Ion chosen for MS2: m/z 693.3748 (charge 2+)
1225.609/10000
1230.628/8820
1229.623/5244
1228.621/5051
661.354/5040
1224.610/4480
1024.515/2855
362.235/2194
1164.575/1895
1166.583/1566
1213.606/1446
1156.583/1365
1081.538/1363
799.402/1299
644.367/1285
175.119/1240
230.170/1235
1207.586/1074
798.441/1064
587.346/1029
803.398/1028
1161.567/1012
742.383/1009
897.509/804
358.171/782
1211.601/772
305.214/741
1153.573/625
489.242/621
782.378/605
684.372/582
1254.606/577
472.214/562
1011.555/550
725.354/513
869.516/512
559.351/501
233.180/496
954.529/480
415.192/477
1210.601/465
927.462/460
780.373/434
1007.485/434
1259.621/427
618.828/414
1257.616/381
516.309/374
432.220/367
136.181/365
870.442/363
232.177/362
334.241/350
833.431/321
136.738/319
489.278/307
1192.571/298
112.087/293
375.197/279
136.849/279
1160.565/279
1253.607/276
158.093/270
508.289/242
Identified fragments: 112.09 imm R-NH3; 158.09 y(1)-NH3+; 175.12 y(1)+; 305.21 tag ion; 334.24 a(1)+; 358.17 y(3)-NH3+; 362.24 b(1)+; 375.20 y(3)+; 415.19 y(4)-NH3+; 432.22 y(4)+; 472.21 y(5)-NH3+; 489.24 y(5)+; 516.31 b(3)+; 559.35 a(4)+; 587.35 b(4)+; 644.37 b(5)+; 684.37 p-H2O++; 725.35 y(8)-NH3+; 742.38 y(8)+; 782.38 y(9)-NH3+; 798.44 b(7)+; 799.40 y(9)+; 869.52 a(8)+; 870.44 y(10)+; 897.51 b(8)+; 927.46 y(11)+; 954.53 b(9)+; 1007.49 y(12)-NH3+; 1011.56 b(10)+; 1024.52 y(12)+
Best candidate: [TMTpro]-GPGAGPGVGGP[Oxidation]SR (0.75)

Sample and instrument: The material is from Homo sapiens. The peptides come from proteins digested with trypsin. Recorded with HCD fragmentation (instrument: Orbitrap Exploris 480).